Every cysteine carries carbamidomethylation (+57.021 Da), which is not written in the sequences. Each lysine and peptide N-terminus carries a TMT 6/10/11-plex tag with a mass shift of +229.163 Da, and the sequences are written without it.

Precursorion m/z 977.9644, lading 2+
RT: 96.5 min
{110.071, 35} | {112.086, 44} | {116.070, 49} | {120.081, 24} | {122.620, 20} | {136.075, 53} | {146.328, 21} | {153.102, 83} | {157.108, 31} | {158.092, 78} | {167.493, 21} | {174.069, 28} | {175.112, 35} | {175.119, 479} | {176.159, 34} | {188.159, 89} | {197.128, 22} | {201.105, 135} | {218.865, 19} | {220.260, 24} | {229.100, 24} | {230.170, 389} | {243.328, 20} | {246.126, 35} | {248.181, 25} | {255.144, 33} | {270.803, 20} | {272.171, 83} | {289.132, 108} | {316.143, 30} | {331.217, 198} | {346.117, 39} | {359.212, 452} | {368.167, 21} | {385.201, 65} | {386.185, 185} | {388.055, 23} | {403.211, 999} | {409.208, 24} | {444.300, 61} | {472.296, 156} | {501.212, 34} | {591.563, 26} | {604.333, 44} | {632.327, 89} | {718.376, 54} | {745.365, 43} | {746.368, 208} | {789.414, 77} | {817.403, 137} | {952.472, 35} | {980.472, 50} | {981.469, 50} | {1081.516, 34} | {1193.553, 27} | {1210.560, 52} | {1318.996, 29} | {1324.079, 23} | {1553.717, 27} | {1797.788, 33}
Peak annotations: immonium R-NH3 (112.086); immonium Y (136.075); y1-H2O (157.108); y1-NH3 (158.092); y1 (175.119); int. PM-CO (201.105); int. PM (229.100); tag ion (230.170); y2-NH3 (289.132); a1 (331.217); int. CNA (346.117); b1 (359.212); y3-H2O (385.201); y3-NH3 (386.185); y3 (403.211); a2 (444.300); b2 (472.296); y4-NH3 (501.212); a3 (604.333); b3 (632.327); a4 (718.376); y6 (745.365); b4 (746.368); a5 (789.414); b5 (817.403); a6 (952.472); b6 (980.472); b6 iso1 (981.469); b7 (1081.516); b8 (1210.560)
Leading candidate: EICNAYTELNDPMR
Confidence in the match: confident
Alternatives: nothing close
Elemental formula: C79[13C]4H132N21[15N]O28S2 | Theoretical neutral mass: 1953.9127 Da | Mass error: +0.8 ppm | Backbone bonds with an ion: 10 of 13 | Protein's organism: Homo sapiens | Order taken from the database: L9-D11, P12-M13

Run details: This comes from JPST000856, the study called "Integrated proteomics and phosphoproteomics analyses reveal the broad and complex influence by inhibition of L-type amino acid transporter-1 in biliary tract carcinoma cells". The biological material was derived from Homo sapiens. Sample conditions: strain: KKU-213; material: biliary tract cancer cells; extract: whole proteome. Proteins were cut into peptides with trypsin. Data were collected on Q Exactive.